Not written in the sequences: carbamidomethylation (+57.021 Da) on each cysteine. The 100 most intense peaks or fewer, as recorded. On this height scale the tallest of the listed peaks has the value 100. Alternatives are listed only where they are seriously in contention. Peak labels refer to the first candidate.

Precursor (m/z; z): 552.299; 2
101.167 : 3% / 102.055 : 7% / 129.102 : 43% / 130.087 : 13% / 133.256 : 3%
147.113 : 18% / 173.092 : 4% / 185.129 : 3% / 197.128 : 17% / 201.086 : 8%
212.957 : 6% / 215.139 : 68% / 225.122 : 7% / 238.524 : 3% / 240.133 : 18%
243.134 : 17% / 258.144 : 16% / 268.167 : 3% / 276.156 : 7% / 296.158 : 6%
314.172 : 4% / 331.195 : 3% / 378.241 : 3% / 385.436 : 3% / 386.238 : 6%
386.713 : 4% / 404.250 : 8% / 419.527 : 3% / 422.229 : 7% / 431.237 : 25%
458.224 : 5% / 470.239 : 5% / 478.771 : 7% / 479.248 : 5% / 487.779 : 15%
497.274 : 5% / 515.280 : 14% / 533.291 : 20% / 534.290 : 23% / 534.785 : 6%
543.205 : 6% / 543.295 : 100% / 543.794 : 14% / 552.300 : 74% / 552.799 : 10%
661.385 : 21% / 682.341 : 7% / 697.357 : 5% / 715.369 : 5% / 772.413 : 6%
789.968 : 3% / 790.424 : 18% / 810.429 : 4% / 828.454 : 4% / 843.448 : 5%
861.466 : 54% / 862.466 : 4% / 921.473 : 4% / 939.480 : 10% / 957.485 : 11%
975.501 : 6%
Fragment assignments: 147.113 y1; 276.156 y2; 404.250 y3; 533.291 y4; 661.385 y5; 331.195 y5²⁺; 790.424 y6; 861.466 y7; 431.237 y7²⁺; 487.779 y8²⁺; 243.134 b2; 314.172 b3; 828.454 b7; 957.485 b8; 479.248 b8²⁺; 129.102 y1-H2O; 130.087 y1-NH3; 258.144 y2-H2O; 386.238 y3-H2O; 515.280 y4-H2O; 772.413 y6-H2O; 386.713 y6-H2O²⁺; 843.448 y7-H2O; 422.229 y7-H2O²⁺; 478.771 y8-H2O²⁺; 225.122 b2-H2O; 296.158 b3-H2O; 682.341 b6-H2O; 810.429 b7-H2O; 939.480 b8-H2O; 470.239 b8-H2O²⁺; 102.055 a1; 215.139 a2; 543.295 p-H2O²⁺; 552.300 p²⁺; 173.092 int(AE-CO); 185.129 int(LA); 201.086 int(AE); 458.224 int(AEKE); 543.794 p-H2O²⁺ M+1; 552.799 p²⁺ M+1; 862.466 y7 M+1
Putative peptide: ELAEKEKEK
Confidence: 99%
Mods: none
Theoretical neutral mass: 1102.5870 Da
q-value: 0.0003
Organism: Mus musculus

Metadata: Derived from Mus musculus. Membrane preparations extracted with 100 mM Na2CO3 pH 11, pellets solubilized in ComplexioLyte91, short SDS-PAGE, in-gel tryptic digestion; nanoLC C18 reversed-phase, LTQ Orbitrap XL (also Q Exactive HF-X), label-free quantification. Sample details: genotype: wild type; material: lung; extract: integral membrane fraction (carbonate-extracted); time: adult. Protein cleavage by trypsin.